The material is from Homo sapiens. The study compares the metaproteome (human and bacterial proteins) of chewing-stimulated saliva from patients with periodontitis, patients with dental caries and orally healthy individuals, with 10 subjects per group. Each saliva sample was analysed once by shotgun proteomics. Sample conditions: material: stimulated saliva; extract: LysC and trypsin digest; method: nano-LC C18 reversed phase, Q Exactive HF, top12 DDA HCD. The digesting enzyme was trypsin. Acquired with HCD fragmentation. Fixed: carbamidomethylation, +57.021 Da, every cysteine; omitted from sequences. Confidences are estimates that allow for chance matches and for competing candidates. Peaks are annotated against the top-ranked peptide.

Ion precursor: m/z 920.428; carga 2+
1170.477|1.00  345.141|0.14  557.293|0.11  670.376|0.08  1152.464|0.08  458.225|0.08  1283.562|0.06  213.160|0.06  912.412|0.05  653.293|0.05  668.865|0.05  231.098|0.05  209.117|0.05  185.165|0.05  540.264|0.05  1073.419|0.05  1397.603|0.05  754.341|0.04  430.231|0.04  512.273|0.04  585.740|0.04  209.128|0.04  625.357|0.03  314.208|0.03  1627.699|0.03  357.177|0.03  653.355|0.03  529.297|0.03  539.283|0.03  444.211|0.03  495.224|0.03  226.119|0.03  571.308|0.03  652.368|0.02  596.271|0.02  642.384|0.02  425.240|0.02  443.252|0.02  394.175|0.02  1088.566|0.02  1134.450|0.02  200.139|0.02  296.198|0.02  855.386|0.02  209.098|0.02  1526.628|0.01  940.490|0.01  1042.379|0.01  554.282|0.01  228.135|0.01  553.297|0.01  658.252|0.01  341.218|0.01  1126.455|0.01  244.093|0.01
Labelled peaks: 394.175 (y3 +CSK) | 495.224 (y4 +T) | 596.271 (y5 +T) | 653.293 (y6 +G) | 754.341 (y7 +T) | 855.386 (y8 +T) | 912.412 (y9 +G) | 1397.603 (y13) | 1627.699 (y15 +TE) | 213.160 (b2 +IV) | 314.208 (b3 +T) | 443.252 (b4 +E) | 1152.464 (y11-NH3) | 296.198 (b3-H2O) | 425.240 (b4-H2O) | 540.264 (b5-H2O) | 653.355 (b6-H2O) | 185.165 (a2)
Candidate peptides:
1. IVTEN(deam)IPCGTTGTTCSK - 0.50
2. IVTENIPCGTTGTTCSK as its M+1 isotope - 0.45
From protein: Mucin-5B (MUC5B, Q9HC84); Residues: 937-953; Measured neutral mass: 1838.841 Da